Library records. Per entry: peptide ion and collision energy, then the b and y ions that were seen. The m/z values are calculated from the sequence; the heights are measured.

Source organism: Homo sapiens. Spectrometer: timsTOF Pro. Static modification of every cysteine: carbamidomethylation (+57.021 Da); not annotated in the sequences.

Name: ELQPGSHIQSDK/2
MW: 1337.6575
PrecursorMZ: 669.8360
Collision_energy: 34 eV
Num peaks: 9
262.140 100 y2
349.172 64 y3
371.193 61 b3
477.230 64 y4
590.314 70 y5
727.373 76 y6
814.405 90 y7
871.427 45 y8
968.480 93 y9

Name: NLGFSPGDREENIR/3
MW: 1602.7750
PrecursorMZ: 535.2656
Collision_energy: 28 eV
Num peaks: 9
285.156 42 b3
402.246 41 y3
408.720 27 y6 2+
543.270 44 y9 2+
586.786 57 y10 2+
660.321 43 y11 2+
660.331 35 y5
688.831 100 y12 2+
745.373 21 y13 2+

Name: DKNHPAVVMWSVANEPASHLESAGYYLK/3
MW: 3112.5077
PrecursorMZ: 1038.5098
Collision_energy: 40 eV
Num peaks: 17
423.260 100 y3
495.231 34 b4
633.308 70 b11 2+
714.382 62 y6
718.361 70 b13 2+
718.364 8 y13 2+
762.389 19 b7
888.430 82 b16 2+
1035.994 59 b19 2+
1043.541 84 y9
1178.578 99 b10
1200.574 88 b22 2+
1236.092 41 b23 2+
1267.632 20 y11
1338.669 76 y12
1427.666 72 b26 2+
1435.715 19 b13

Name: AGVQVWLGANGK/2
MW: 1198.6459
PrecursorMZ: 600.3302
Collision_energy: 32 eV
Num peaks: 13
228.134 36 b3
318.177 26 y3
356.193 35 b4
389.214 35 y4
446.236 100 y5
455.261 37 b5
559.320 97 y6
641.341 22 b6
745.399 79 y7
754.425 54 b7
844.468 39 y8
882.483 21 b9
972.526 27 y9

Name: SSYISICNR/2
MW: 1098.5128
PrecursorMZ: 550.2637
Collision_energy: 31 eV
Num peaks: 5
449.193 76 y3
562.277 69 y4
649.309 100 y5
762.393 61 y6
925.456 63 y7

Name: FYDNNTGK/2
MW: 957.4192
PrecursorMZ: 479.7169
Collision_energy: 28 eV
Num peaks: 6
305.182 50 y3
419.225 52 y4
426.166 61 b3
533.268 70 y5
648.295 100 y6
811.358 54 y7

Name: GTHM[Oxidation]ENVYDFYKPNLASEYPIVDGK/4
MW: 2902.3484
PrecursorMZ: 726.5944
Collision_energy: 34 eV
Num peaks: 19
314.687 83 y6 2+
319.161 83 y3
396.219 62 y7 2+
531.314 64 y5
628.366 68 y6
686.256 50 b6
765.912 61 y14 2+
785.325 41 b7
791.430 55 y7
856.872 45 b14 2+
920.978 18 y16 2+
948.388 62 b8
948.933 86 b16 2+
978.491 84 y17 2+
1007.504 93 y9
1056.970 67 b18 2+
1063.415 36 b9
1078.542 100 y10
1210.483 55 b10

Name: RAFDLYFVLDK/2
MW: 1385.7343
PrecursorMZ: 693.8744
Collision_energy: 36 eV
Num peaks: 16
262.140 6 y2
375.214 66 b3
375.224 56 y3
474.292 53 y4
490.241 64 b4
603.325 40 b5
621.361 49 y5
766.388 78 b6
784.424 37 y6
897.508 29 y7
913.457 43 b7
1012.525 100 b8
1012.535 36 y8
1125.609 43 b9
1230.641 25 y10
1240.636 33 b10

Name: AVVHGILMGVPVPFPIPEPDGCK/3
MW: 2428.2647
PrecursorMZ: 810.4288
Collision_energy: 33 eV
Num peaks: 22
364.165 39 y3
401.674 80 y7 2+
411.239 49 b8 2+
489.284 100 b10 2+
506.742 68 y9 2+
537.810 60 b11 2+
576.245 49 y5
577.346 31 b6
587.344 63 b12 2+
628.803 44 y11 2+
690.430 48 b7
726.863 46 y13 2+
802.340 56 y7
821.470 32 b8
878.492 42 b9
977.560 31 b10
1012.477 52 y9
1159.545 21 y10
1173.681 57 b12
1256.598 66 y11
1270.734 86 b13
1417.802 40 b14

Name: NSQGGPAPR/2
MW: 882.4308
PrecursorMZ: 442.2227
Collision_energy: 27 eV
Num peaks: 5
541.237 27 b6
554.305 42 y6
682.363 100 y7
709.326 15 b8
769.395 46 y8

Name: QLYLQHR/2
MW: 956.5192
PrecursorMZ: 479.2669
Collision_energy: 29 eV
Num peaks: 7
242.150 33 b2
312.178 44 y2
405.213 57 b3
440.236 47 y3
553.320 30 y4
716.384 100 y5
829.468 4 y6